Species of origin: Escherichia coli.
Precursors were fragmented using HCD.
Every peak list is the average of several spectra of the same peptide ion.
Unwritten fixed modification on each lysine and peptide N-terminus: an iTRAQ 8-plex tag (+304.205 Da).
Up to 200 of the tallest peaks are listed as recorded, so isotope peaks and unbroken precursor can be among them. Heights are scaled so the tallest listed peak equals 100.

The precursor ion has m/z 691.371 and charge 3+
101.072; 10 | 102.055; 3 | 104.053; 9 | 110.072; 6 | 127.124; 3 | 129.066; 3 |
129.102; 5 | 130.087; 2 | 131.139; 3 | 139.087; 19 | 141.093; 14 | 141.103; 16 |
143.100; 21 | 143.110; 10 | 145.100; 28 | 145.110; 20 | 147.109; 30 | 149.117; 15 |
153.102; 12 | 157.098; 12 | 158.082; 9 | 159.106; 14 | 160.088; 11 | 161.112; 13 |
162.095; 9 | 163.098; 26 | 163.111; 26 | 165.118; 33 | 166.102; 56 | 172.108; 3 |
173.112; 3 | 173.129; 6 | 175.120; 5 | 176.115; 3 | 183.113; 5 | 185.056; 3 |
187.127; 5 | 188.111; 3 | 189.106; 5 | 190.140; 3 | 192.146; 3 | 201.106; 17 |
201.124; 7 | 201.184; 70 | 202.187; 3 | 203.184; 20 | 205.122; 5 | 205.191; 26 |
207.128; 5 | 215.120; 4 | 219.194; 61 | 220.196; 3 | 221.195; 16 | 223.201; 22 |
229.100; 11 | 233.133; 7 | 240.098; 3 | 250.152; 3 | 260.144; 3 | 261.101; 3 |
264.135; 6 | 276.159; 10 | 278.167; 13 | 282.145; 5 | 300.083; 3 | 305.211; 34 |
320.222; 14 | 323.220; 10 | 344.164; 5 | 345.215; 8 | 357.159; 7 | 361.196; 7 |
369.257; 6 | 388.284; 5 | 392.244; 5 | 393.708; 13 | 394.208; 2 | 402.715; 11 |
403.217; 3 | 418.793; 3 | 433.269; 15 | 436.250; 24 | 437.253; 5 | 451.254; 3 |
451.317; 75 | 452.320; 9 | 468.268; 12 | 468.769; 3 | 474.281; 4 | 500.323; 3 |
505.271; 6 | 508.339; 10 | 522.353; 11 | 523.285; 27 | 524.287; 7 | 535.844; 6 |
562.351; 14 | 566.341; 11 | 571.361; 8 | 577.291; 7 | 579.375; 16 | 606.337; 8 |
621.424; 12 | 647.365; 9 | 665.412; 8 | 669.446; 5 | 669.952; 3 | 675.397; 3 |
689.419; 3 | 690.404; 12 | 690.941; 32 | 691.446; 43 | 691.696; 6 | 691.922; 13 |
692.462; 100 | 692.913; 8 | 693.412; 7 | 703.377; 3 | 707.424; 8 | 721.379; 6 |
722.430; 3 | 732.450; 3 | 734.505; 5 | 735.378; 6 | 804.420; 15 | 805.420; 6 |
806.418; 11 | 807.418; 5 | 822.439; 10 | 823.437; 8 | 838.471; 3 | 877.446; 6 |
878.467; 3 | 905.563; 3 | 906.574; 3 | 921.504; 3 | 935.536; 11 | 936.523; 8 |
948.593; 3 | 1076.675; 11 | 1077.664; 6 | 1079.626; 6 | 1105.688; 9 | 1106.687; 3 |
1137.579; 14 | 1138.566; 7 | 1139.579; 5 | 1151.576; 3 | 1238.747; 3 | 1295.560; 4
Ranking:
- MSPTTVTDPMQQK (prob. 0.99)
Modifications: only the fixed ones | Monoisotopic mass: 2071.0903 Da | Matched intensity: 21% | Cleavages seen: 10 of 12 | Source protein: Membrane protein insertase YidC (yidC, P25714) | Residues: 481-493 | Taxon: Escherichia coli | Residues the ladder does not order: P3-T4, T7-D8
Peak annotations:
101.072	imm. Q
104.053	imm. M
305.211	intact tag
436.250	b1
437.253	b1 13C
451.317	y1
452.320	y1 13C
468.268	y5(2+)
468.769	y5(2+) 13C
505.271	b2-H2O
523.285	b2
524.287	b2 13C
562.351	y2-NH3
579.375	y2
689.419	y3-H2O
703.377	b4-H2O
707.424	y3
721.379	b4
804.420	b5-H2O
805.420	b5-H2O 13C
822.439	b5
823.437	b5 13C
838.471	y4
921.504	b6
935.536	y5
1137.579	b8
1138.566	b8 13C
1139.579	b8 13C2
1151.576	y7